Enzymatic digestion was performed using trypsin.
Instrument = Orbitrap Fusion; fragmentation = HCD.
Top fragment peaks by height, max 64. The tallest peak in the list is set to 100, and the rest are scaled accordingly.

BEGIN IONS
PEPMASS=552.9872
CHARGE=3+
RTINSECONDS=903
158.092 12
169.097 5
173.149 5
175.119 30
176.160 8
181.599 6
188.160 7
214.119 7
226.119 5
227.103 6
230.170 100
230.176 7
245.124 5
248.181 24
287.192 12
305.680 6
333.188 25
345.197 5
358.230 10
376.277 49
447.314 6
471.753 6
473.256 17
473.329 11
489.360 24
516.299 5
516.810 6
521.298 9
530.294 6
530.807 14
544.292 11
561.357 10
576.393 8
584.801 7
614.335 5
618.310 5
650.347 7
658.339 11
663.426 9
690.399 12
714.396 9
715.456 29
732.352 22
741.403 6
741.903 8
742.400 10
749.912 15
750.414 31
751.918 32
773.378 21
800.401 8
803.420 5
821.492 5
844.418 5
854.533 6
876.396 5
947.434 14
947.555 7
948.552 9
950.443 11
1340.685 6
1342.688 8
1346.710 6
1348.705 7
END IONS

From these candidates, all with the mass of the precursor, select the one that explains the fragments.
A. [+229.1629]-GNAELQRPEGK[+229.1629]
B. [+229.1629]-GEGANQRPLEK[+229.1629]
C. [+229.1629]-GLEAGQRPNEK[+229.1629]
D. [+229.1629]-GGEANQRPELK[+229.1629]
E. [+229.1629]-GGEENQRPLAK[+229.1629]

[+229.1629]-GGEANQRPELK[+229.1629], choice D. Matched b and y fragment ions: 3 for A, 8 for B, 2 for C, 10 for D and 4 for E.

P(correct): 99%
Identified fragments: 230.170 is tag ion, 287.192 is b1, 358.230 is y4++, 376.277 is y1, 471.753 is b7++, 473.256 is b3, 489.360 is y2, 516.299 is a4, 544.292 is b4, 584.801 is b9++, 658.339 is b5, 715.456 is y4, 854.533 is y5-NH3